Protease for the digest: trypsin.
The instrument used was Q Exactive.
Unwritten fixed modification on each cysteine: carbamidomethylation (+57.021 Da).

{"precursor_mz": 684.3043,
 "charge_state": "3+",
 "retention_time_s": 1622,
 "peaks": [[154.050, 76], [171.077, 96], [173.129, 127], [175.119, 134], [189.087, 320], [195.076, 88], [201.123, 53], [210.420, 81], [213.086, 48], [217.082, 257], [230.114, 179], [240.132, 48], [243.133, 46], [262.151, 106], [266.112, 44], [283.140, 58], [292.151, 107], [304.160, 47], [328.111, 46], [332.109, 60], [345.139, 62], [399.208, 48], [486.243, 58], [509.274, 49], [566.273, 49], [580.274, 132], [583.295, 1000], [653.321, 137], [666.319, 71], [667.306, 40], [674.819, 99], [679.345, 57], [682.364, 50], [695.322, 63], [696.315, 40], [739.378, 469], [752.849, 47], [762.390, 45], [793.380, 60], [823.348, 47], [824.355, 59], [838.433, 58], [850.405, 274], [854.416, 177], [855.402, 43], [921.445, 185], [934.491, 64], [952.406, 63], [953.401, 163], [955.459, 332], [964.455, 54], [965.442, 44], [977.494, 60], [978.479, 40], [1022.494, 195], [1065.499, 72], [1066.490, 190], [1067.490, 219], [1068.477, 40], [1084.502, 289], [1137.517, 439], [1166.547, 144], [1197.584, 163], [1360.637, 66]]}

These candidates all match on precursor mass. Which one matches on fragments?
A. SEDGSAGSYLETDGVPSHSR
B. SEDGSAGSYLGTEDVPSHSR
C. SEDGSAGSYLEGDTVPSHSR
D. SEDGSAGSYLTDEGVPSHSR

Answer: A
Ion matches (b and y): 16 for A, 13 for B, 14 for C and 14 for D.

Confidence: 0.99
Fragment annotation: 175.119 y1; 262.151 y2; 399.208 y3; 486.243 y4; 583.295 y5; 292.151 y5(2+); 682.364 y6; 739.378 y7; 854.416 y8; 955.459 y9; 1084.502 y10; 1197.584 y11; 1360.637 y12; 752.849 y14(2+); 217.082 b2; 332.109 b3; 566.273 y5-NH3; 1066.490 y10-H2O; 189.087 a2; 243.133 internal-LE; 1067.490 y10-H2O+i